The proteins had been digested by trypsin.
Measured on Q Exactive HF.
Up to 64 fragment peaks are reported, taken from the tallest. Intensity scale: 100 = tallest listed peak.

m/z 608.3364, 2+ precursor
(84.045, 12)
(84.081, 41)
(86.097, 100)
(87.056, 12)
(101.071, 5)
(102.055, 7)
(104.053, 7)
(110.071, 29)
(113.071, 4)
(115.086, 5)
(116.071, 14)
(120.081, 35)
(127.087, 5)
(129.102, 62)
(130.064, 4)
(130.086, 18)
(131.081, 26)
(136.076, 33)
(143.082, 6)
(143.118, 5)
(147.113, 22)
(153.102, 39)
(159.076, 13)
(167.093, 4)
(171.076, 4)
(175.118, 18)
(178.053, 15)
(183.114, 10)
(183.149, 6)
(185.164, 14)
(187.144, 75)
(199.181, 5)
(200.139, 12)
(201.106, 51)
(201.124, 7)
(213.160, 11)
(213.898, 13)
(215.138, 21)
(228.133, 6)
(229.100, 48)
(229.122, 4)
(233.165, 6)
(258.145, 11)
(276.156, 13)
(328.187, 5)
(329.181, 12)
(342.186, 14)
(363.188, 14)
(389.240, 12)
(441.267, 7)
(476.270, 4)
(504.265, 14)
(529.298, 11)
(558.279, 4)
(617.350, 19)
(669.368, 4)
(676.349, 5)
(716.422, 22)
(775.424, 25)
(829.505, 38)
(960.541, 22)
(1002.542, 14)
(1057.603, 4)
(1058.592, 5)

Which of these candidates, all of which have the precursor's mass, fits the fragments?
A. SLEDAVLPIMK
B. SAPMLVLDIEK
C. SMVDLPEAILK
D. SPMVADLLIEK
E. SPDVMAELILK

Choose B, SAPMLVLDIEK. Matched b and y ions: 2 for A, 11 for B, 1 for C, 3 for D and 1 for E.

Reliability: 99%
Explained peaks: immonium E-H2O 84.045, immonium K-NH3 84.081, immonium L/I 86.097, immonium E 102.055, immonium M 104.053, y1-H2O 129.102, y1-NH3 130.086, a2 131.081, y1 147.113, b2 159.076, a3 228.133, y2-H2O 258.145, y2 276.156, int. VLD 328.187, int. PML 342.186, y3 389.240, y4 504.265, y9^2 529.298, y5 617.350, int. PMLVLD 669.368, y6 716.422, y7 829.505, y8 960.541, y9 1057.603